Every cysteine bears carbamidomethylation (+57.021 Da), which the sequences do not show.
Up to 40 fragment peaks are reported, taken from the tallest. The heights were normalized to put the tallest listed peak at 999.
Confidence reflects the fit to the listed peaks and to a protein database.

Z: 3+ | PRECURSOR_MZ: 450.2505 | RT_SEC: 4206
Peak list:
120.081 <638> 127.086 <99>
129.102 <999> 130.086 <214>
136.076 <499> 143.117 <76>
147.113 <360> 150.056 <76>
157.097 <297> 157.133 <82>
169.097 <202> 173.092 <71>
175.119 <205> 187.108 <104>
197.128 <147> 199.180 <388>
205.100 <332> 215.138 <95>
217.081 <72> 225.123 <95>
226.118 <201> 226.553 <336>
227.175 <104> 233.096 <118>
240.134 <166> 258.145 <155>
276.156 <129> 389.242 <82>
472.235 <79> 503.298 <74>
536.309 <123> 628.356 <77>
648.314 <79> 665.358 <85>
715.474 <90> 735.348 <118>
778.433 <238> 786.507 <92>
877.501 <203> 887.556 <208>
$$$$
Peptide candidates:
1. VDEKVLEFLEK - near certain, 99%
Modifications: none
Chemical formula: C62H101N13O20
Calculated mass: 1347.7286 Da
Error: +0.8 ppm
Matched intensity: 46%
Protein: DUF4895 domain-containing protein (Ferpe_1856, H9UEG3)
Protein positions: 158-168
Organism: Fervidobacterium pennivorans
Precursor neutral mass: 1347.730 Da
Order taken from the database: V1-E3
Interpreted peaks:
- y1-H2O, 129.102
- imm F, 120.081
- y1, 147.113
- y6, 778.433
- y1-NH3, 130.086
- y7, 877.501
- y2-H2O, 258.145
- y2, 276.156
- y4, 536.309
- a2, 187.108
- y5, 665.358
- y3, 389.242
- b4, 472.235
- y5-NH3, 648.314
- y8^2+, 503.298

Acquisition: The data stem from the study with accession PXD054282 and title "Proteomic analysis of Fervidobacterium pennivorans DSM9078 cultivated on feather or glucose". The biological source of the sample is Fervidobacterium pennivorans DSM 9078. The sample: strain: DSM 9078; genome: CP003260. Proteins were cut into peptides with trypsin. MS instrument: Orbitrap Exploris 480.